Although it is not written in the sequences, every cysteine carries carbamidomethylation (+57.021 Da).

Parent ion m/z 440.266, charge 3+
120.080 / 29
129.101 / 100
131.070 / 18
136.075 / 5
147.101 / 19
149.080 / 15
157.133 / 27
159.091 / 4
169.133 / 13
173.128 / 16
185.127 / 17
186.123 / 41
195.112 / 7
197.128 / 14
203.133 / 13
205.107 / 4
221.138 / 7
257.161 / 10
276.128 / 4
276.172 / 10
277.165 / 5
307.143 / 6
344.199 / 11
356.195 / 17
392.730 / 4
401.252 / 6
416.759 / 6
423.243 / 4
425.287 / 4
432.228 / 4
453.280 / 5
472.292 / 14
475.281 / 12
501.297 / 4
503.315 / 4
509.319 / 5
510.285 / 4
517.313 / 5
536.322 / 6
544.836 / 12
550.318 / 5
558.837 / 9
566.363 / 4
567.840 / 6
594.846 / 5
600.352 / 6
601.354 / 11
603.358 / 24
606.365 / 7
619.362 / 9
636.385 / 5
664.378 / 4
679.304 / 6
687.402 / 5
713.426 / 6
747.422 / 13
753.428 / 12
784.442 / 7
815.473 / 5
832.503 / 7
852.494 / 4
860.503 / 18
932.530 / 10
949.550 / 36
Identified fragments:
m/z 606.365: y5
m/z 753.428: y6
m/z 852.494: y7
m/z 949.550: y8
m/z 475.281: y8²⁺
m/z 567.840: y10²⁺
m/z 603.358: y11²⁺
m/z 185.127: b2
m/z 566.363: b6
m/z 713.426: b7
m/z 558.837: b10²⁺
m/z 932.530: y8-NH3
m/z 594.846: y11-NH3²⁺
m/z 550.318: b10-NH3²⁺
m/z 157.133: a2
m/z 257.161: internal AGK
m/z 344.199: internal PVF
m/z 472.292: internal KPVF
m/z 517.313: internal KFQL
m/z 619.362: internal PVFKF
m/z 747.422: internal PVFKFQ
m/z 120.080: imm(F)
Proposed peptide: LAGKPVFKFQLA, probability 99%
Modified residues: none | Intensity explained: 37% | Backbone bonds with an ion: 7 of 11 | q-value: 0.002 | Source protein: Secretoglobin family 1D member 1 (SCGB1D1, O95968) | Location: 36-47 | Organism: Homo sapiens | Measured neutral mass: 1317.776 Da

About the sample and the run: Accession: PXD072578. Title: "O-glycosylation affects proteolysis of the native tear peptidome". Taxon: Homo sapiens. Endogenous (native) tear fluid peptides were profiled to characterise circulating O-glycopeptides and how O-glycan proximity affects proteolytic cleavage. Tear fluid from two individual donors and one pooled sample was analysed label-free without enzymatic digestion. Experimental condition: material: tear fluid; extract: endogenous peptides (10 kDa filtrate). The workflow contained no protease digestion step. The peptide ions were fragmented by HCD; the mass spectrometer was Orbitrap Eclipse.